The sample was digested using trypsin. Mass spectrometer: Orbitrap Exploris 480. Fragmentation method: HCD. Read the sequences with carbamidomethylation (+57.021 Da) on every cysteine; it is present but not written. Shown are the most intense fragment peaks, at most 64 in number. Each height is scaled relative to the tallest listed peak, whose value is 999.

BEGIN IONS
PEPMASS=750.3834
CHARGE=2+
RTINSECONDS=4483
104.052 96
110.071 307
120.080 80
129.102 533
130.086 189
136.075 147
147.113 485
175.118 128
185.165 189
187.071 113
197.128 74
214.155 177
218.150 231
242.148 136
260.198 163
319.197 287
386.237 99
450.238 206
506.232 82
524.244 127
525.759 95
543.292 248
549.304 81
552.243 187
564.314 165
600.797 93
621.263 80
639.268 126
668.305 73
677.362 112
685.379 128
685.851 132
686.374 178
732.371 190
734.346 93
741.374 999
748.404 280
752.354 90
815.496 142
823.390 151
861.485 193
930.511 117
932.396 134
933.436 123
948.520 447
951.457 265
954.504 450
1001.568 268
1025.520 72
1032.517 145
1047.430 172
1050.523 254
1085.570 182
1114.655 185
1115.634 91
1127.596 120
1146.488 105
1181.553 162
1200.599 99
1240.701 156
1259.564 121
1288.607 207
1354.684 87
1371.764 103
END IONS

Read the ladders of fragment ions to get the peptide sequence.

The precursor ion (m/z 750.3834, charge 2+) has a neutral mass of 1498.752 Da.

Beginning at water plus a proton (19.018), read the y ions from the C-terminus:
y1 147.113: +128.095 = K
y2 218.150: +71.037 = A
y3 319.197: +101.047 = T
y4 450.238: +131.041 = M
y5 549.304: +99.066 = V
y6 677.362: +128.058 = Q
y7 748.404: +71.042 = A
y8 861.485: +113.081 = L/I
y9 948.520: +87.035 = S
y10 1085.570: +137.050 = H
y11 1200.599: +115.029 = D
The whole peptide (MH+) lies 299.16 above the last y ion, matching possibly L/I + W (order not shown)

b series read N-terminus first; origin at a proton (1.007):
b 187.071: +186.064 = possibly W, or A + D, or E + G (order not shown)
b 552.243: +365.172 = a gap that this step does not resolve
b 639.268: +87.025 = S
b 752.354: +113.086 = L/I
b 823.390: +71.036 = A
b 951.457: +128.067 = Q
b 1050.523: +99.066 = V
b 1181.553: +131.030 = M
Between the last b ion and the whole peptide (MH+ - H2O): 300.20 = a gap that this step does not resolve

From b 187.071, y 1200.599 and the neutral mass: 113.10 = L/I

Partial sequence: [186.064 Da]LDHSLAQVMTAK. Read L as L or I.

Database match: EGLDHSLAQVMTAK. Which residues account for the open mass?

186.064 = EG (calculated 186.064)
Its calculated mass is 1498.745 Da, and the precursor gives 1498.752.

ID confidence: 99%
Peak labels: 104.052 imm M | 110.071 imm H | 129.102 y1-H2O | 130.086 y1-NH3 | 147.113 y1 | 187.071 b2 | 218.150 y2 | 319.197 y3 | 450.238 y4 | 524.244 a5 | 525.759 b10²⁺ | 543.292 y10²⁺ | 549.304 y5 | 552.243 b5 | 600.797 y11²⁺ | 621.263 b6-H2O | 639.268 b6 | 677.362 y6 | 685.851 y13²⁺ | 734.346 b7-H2O | 741.374 precursor-H2O²⁺ | 748.404 y7 | 752.354 b7 | 823.390 b8 | 861.485 y8 | 930.511 y9-H2O | 933.436 b9-H2O | 948.520 y9 | 951.457 b9 | 1032.517 b10-H2O | 1050.523 b10 | 1085.570 y10 | 1181.553 b11 | 1200.599 y11